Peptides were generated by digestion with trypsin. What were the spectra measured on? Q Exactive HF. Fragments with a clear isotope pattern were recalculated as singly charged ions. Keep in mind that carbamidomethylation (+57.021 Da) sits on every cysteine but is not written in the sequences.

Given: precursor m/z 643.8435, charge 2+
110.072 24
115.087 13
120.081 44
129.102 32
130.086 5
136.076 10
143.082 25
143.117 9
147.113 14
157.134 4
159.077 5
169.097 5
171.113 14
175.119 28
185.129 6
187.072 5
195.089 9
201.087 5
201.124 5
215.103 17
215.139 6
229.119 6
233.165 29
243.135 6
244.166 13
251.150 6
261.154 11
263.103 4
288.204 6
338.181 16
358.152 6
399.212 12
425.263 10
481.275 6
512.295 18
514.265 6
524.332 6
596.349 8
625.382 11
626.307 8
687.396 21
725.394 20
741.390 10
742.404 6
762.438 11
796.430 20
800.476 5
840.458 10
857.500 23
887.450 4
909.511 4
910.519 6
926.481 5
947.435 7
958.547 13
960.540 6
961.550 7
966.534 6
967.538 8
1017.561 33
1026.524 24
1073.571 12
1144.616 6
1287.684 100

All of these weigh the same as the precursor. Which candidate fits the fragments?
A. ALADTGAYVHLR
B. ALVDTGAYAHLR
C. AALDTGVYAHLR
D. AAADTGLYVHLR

The answer is D.

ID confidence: very high
Labelled peaks: y(1) (175.119), y(2) (288.204), y(3) (425.263), y(4) (524.332), y(5) (687.396), y(6) (800.476), y(7) (857.500), y(8) (958.547), y(9) (1073.571), y(10) (1144.616), b(2) (143.082), a(2) (115.087), imm(H) (110.072), imm(Y) (136.076)